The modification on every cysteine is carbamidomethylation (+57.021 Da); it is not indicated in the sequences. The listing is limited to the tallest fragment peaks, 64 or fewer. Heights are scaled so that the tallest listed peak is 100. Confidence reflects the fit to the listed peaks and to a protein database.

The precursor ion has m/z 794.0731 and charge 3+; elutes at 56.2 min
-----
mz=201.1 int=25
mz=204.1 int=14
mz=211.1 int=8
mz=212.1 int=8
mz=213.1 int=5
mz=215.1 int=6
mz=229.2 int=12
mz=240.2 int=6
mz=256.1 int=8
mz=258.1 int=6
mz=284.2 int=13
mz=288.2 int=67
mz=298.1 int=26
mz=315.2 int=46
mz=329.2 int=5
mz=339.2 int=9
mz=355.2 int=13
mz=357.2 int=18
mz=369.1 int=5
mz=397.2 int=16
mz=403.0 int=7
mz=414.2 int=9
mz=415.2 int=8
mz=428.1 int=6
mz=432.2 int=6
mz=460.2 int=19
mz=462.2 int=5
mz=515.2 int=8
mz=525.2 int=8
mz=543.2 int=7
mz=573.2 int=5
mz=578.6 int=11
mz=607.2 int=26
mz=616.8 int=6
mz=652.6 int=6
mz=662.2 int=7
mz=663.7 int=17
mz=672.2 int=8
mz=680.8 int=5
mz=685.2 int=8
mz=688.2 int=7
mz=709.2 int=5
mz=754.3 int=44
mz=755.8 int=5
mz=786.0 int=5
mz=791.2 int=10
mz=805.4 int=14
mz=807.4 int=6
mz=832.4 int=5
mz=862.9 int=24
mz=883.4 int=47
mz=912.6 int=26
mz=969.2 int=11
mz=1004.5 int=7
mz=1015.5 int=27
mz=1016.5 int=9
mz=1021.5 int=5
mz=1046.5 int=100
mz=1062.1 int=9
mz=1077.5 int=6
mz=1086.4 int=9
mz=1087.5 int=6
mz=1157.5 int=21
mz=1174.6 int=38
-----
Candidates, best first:
1. RMNIFEASQPNFLEQLDLSK | 95%
Modifications: none
Molecular formula: C105H166N28O33S
Error: +3.4 ppm
Explained intensity: 27%
Cleavages seen: 7 of 19
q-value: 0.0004
Source protein: Thiazole synthase (thiG, O31618)
Species: Bacillus subtilis
Precursor neutral mass: 2379.197 Da
Order not fixed by the main ion series: R1-M2, N3-I4, F5-E6, A7-Q9, N11-L13, E14-L16, D17-K20
Assignments: 288.2: b2; 329.2: y3-H2O; 462.2: y4; 515.2: b4; 652.6: y11²⁺; 791.2: b6; 832.4: y7; 1046.5: y18²⁺; 1077.5: b9; 1174.6: b10

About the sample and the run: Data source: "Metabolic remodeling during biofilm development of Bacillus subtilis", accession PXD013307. Species of origin: Bacillus subtilis subsp. subtilis NCIB 3610 = ATCC 6051 = DSM 10. Recorded for this sample: strain: NCIB 3610; material: pellicle biofilm cells; time: 32 h. The peptides result from digestion with trypsin. Fragmentation | HCD. The fragment scans are low resolution (about ±0.5 m/z).